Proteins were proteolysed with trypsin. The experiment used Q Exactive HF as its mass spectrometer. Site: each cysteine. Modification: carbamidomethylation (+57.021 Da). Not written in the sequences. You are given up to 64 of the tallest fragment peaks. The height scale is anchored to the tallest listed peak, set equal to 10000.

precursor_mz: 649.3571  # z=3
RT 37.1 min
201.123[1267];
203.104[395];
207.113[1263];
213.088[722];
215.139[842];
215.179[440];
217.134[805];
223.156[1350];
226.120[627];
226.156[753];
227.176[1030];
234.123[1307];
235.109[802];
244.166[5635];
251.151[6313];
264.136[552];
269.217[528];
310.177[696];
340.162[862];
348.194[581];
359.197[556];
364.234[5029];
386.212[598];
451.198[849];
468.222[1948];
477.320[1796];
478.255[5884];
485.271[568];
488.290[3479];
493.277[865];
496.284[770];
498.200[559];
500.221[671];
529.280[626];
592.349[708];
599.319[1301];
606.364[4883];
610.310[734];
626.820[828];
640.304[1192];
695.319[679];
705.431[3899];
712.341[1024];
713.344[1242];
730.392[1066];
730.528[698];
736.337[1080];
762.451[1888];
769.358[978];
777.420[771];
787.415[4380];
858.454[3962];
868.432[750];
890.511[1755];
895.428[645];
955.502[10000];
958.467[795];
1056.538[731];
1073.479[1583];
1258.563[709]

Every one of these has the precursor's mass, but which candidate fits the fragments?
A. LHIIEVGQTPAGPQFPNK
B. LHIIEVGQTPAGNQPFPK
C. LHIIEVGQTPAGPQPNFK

Option B: LHIIEVGQTPAGNQPFPK. Matches among the b and y ions: 14 for A, 16 for B and 14 for C.

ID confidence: high
Peak assignments:
955.502: y9
251.151: b2
478.255: y9++
244.166: y2
364.234: b3
606.364: b5
787.415: y7
858.454: y8
705.431: b6
488.290: y4
468.222: internal PAGNQ
762.451: b7
477.320: b4
890.511: b8
223.156: a2
599.319: y5-NH3
730.392: y6
227.176: internal II
493.277: internal HIIE
340.162: internal NQP
496.284: b9++
226.156: y2-H2O
1056.538: y10
226.120: internal QP